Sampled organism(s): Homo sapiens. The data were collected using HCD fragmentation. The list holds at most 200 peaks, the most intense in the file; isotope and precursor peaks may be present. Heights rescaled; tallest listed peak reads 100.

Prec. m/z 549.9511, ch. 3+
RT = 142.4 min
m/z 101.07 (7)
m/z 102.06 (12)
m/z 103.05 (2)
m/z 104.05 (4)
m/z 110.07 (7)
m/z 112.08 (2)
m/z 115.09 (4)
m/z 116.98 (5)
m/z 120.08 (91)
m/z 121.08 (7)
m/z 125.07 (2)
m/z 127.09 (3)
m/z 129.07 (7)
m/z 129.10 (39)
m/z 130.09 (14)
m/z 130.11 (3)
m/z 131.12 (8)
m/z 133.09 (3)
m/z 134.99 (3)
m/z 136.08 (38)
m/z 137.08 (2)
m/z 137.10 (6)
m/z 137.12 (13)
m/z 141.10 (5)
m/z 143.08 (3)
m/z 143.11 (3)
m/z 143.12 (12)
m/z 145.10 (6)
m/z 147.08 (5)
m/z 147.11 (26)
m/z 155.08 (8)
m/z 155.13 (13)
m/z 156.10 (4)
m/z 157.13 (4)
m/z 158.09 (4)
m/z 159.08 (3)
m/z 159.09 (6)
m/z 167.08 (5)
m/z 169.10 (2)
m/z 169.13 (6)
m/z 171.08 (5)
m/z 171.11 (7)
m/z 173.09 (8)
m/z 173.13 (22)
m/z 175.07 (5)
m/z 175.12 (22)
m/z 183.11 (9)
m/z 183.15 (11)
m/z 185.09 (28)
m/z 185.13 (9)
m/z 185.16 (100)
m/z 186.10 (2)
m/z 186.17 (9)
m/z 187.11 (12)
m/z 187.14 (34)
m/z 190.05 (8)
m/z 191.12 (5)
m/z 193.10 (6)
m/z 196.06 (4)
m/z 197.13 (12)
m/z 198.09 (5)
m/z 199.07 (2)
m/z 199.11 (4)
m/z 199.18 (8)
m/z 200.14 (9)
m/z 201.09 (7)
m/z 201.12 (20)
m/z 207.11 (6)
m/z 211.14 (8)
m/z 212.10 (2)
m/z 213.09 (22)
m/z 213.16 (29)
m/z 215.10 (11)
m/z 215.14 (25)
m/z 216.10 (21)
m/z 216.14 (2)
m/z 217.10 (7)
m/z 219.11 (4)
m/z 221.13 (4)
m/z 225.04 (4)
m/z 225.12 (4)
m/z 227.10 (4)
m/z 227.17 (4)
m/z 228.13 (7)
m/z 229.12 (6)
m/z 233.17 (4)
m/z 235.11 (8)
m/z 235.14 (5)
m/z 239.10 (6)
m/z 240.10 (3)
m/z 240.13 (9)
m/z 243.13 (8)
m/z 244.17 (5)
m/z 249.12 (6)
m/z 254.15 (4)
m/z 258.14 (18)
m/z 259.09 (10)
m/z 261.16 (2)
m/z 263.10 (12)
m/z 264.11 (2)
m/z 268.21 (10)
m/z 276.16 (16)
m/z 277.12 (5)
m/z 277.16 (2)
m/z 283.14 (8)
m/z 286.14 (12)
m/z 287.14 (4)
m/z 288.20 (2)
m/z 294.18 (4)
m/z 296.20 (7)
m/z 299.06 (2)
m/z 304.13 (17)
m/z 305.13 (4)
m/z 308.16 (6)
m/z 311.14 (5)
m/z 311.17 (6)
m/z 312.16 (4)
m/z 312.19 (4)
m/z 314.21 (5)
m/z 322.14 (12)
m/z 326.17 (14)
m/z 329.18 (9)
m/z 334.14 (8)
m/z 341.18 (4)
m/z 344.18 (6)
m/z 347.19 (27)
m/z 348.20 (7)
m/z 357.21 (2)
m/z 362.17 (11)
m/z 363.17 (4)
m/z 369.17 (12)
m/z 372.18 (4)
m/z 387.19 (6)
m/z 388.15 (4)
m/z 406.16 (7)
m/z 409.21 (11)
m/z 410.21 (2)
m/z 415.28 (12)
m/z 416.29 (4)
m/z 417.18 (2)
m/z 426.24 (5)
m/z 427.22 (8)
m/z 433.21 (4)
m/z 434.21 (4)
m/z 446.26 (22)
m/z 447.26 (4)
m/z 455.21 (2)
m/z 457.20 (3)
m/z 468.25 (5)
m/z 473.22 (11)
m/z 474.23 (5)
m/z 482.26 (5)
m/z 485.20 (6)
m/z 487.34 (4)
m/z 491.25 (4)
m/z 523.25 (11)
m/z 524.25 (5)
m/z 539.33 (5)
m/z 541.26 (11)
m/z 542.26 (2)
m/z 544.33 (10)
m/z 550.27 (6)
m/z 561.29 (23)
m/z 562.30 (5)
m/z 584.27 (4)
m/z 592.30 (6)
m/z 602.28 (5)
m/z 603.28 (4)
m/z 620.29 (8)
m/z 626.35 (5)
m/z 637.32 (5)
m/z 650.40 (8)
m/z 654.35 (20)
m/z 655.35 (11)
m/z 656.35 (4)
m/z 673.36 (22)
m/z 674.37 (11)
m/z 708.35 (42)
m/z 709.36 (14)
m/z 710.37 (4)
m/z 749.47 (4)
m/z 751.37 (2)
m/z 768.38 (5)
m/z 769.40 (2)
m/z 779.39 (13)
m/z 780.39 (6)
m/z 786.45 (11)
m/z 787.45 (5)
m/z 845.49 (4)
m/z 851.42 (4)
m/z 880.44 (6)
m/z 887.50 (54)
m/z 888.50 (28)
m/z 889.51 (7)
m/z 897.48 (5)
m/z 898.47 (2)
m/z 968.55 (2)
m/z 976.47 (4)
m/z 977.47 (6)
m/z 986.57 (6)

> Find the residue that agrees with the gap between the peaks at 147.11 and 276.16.
Delta = 129.05; match: glutamate (E) (residue mass 129.04).

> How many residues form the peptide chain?
The peptide is 15 residues long.

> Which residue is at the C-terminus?
Lysine (K)

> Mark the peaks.
y1 147.11; y2 276.16; y3 347.19; y4 446.26; y5 561.29; y6 708.35; y7 779.39; y8 880.44; b2 213.09; b3 326.17; b4 427.22; b6 654.35; b7 768.38; y1-H2O 129.10; y1-NH3 130.09; y2-H2O 258.14; y3-H2O 329.18; y9-H2O 976.47; b3-H2O 308.16; b4-H2O 409.21; b5-H2O 523.25; b6-NH3 637.32; b7-NH3 751.37; b8-H2O 851.42; a2 185.09; a6 626.35; int. DVA 286.14; int. PLT-H2O 294.18; int. PLT 312.19; int. AFD 334.14; int. FDV 362.17; int. PLTN 426.24; int. AFDV 433.21; immonium E 102.06; immonium F 120.08; immonium F M+1 121.08; y1-H2O M+1 130.11; a2 M+1 186.10; y2 M+1 277.16; y3 M+1 348.20; int. FDV M+1 363.17; y4 M+1 447.26; b6 M+1 655.35; b6 M+2 656.35; y6 M+1 709.36; y6 M+2 710.37; y7 M+1 780.39

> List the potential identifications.
DPLTNLNTAFDVAEK
Estimated confidence: 99%

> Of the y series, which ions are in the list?
y1, y2, y3, y4, y5, y6, y7 and y8.

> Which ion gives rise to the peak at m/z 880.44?
The peak at m/z 880.44 comes from y8, that is, the last 8 residues (TAFDVAEK), charge 1+.